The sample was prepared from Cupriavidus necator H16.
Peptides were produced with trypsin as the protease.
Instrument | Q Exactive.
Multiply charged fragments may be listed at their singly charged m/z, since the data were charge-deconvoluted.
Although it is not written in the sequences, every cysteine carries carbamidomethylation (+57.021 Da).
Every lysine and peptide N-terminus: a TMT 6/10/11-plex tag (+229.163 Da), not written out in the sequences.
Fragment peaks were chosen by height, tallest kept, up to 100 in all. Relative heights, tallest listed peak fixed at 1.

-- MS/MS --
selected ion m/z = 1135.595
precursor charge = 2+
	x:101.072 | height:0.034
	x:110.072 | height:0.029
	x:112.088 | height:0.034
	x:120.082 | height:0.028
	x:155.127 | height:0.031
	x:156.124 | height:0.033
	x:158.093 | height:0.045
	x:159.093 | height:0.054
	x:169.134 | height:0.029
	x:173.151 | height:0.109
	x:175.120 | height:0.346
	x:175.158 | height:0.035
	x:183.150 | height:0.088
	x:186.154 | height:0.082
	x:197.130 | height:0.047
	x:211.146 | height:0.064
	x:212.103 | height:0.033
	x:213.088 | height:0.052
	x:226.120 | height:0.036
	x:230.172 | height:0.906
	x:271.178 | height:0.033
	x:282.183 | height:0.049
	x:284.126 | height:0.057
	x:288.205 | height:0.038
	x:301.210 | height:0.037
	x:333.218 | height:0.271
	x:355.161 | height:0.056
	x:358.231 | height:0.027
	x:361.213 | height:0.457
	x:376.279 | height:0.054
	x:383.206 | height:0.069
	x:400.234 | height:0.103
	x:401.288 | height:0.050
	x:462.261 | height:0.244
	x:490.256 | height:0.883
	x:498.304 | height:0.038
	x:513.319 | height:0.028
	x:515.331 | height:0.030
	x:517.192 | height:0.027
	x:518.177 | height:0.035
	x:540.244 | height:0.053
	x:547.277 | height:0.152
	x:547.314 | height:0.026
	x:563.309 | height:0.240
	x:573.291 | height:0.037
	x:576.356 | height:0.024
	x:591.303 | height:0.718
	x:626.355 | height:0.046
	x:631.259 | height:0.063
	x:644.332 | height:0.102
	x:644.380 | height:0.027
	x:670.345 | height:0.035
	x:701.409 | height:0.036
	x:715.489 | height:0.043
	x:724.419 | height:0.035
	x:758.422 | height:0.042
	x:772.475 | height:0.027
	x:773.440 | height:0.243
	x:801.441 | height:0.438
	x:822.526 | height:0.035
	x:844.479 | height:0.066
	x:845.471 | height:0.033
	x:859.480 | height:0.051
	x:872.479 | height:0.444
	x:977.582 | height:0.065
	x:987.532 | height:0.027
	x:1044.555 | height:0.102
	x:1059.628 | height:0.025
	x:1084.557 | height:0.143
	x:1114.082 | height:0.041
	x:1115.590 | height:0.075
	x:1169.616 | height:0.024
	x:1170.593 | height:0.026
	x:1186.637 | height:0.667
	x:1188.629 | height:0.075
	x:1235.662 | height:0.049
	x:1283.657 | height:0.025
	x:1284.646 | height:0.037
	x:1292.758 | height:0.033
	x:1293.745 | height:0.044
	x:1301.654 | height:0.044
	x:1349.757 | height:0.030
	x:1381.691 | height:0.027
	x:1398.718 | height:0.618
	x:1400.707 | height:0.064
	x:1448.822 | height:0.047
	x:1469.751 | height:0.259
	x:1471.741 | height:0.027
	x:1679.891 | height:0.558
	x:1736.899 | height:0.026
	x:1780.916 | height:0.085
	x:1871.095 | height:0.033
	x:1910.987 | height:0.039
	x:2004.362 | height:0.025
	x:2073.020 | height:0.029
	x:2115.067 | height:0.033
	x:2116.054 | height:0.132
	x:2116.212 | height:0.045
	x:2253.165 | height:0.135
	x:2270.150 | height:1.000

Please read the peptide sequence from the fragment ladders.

For precursor m/z 1135.595 and charge 2+: neutral mass 2269.175 Da.

y series from the C-terminal end, starting value H2O + H+ (19.018):
y1 175.120: +156.102 = R
y2 288.205: +113.085 = L/I
y3 401.288: +113.083 = L/I
y4 515.331: +114.043 = N
y5 701.409: +186.078 = W
y7 859.480: +158.071 = a gap, perhaps A + S, or G + T
y8 987.532: +128.052 = Q
y9 1044.555: +57.023 = G
y10 1115.590: +71.035 = A
y11 1186.637: +71.047 = A
y12 1301.654: +115.017 = D
y13 1398.718: +97.064 = P
y14 1469.751: +71.033 = A
y16 1679.891: +210.140 = a gap, perhaps L/I + P
Whole peptide (MH+) minus the last y ion: 590.29 = residues left unassigned

Series: b; read from: N-terminus; start: a proton (1.007):
b1 361.213: +360.206 = M with the terminal +229.16
b2 490.256: +129.043 = E
b3 591.303: +101.047 = T
b5 801.441: +210.138 = a gap, perhaps L/I + P
b6 872.479: +71.038 = A
b8 1084.557: +212.078 = a gap, perhaps D + P
b? 1283.657: +199.100 = a gap, perhaps A + Q

That gives MET(210.138 Da)APDAAGQ(158.071 Da)WNLLR; these steps do not settle the rest. Each L may be isoleucine.

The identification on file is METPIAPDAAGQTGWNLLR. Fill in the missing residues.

210.138 Da is PI, whose residues add up to 210.137.
158.071 Da is TG, whose residues add up to 158.069.
Its calculated mass is 2269.173 Da, and the precursor gives 2269.175.

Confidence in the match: 99%
Peak labels:
y1	175.12
y2	288.21
y3	401.29
y4	515.33
y5	701.41
y7	859.48
y8	987.53
y9	1044.56
y10	1115.59
y11	1186.64
y12	1301.65
y13	1398.72
y14	1469.75
y16	1679.89
y17	1780.92
b1	361.21
b2	490.26
b3	591.30
b5	801.44
b6	872.48
b8	1084.56
b11	1283.66
y1-17	158.09
y2-17	271.18
y4-17	498.30
y11-17	1169.62
y12-17	1284.65
y13-17	1381.69
b3-18	573.29
b4-18	670.35
a1	333.22
a2	462.26
a3	563.31
a5	773.44
a6	844.48
internal-PI-28	183.15
internal-PI	211.15
internal-PD	213.09
internal-PIA	282.18
internal-APD	284.13
internal-APDA	355.16
internal-PDAAGQ	540.24
immonium Q	101.07
immonium R-17	112.09
immonium W	159.09
tag ion	230.17